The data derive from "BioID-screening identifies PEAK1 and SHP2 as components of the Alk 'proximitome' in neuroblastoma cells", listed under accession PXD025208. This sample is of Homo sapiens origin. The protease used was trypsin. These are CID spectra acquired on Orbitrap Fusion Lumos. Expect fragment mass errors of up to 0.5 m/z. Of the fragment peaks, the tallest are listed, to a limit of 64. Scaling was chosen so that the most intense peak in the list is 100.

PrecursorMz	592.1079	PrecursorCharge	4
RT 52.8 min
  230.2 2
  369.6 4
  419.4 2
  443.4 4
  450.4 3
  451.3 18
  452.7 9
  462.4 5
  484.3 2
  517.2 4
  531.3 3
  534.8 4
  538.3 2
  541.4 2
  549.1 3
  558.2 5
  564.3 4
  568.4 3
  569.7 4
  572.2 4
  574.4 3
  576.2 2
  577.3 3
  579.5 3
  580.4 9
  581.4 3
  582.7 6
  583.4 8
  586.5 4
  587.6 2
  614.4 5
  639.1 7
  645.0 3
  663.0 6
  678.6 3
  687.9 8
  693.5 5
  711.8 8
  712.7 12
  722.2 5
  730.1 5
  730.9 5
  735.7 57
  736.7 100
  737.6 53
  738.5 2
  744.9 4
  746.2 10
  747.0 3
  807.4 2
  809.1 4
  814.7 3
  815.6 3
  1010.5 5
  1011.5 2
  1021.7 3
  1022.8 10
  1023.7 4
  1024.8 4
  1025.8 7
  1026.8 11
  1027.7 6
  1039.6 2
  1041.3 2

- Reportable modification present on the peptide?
  Yes (a TMTpro tag on the N-terminus, a TMTpro tag on K1, a TMTpro tag on K4, methylthio (MMTS) blocking on C6 and a TMTpro tag on K10).

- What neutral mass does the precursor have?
  Mass (neutral) 2364.402 Da, computed as (m/z − 1.00728) × 4.

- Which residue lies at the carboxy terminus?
  Lysine, symbol K.

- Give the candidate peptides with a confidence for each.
    [+304.2071]-K[+304.2071]GEK[+304.2071]PC[+45.9877]ALEK[+304.2071]	high, 95%

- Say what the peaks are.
  451.3 is y1, 580.4 is y2, 581.4 is y2 isotope, 693.5 is y3, 722.2 is y7^2, 1010.5 is y6, 1011.5 is y6 isotope

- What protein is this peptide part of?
  Transcriptional regulator ATRX (ATRX, P46100), residues 445 to 454.